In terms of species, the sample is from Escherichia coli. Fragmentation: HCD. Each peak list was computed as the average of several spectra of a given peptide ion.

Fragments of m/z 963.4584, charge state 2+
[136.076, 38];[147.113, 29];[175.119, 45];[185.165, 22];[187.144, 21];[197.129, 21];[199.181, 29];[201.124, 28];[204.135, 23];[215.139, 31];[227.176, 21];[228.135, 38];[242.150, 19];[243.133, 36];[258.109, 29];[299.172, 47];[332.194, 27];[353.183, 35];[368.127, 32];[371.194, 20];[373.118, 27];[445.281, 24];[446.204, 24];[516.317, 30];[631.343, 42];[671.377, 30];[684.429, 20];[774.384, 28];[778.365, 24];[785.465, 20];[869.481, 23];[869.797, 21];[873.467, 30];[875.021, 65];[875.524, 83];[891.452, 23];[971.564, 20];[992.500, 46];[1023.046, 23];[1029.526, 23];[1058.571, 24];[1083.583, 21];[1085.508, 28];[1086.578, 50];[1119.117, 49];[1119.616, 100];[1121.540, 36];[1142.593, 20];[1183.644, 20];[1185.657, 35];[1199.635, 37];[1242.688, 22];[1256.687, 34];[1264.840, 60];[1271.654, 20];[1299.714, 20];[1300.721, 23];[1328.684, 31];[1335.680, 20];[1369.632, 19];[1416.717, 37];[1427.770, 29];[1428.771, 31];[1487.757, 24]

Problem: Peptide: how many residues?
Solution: The peptide is 18 residues long.

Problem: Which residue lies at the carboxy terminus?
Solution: K, lysine.

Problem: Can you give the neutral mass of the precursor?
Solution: It is 1924.902 Da, since (m/z − 1.00728) × 2 gives that value.

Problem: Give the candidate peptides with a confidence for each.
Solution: YGM[Oxidation]AAC[Carbamidomethyl]AVDNLIN[Deamidated]ALQGK 0.98

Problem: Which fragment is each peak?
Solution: 1086.578 = y10 | 299.172 = internal LQG | 631.343 = y6 | 136.076 = imm(Y) | 1416.717 = y13 | 1185.657 = y11 | 1256.687 = y12 | 368.127 = b3 | 516.317 = y5 | 147.113 = y1 | 332.194 = y3 | 446.204 = b5-CH4SO | 1487.757 = y14 | 445.281 = y4 | 204.135 = y2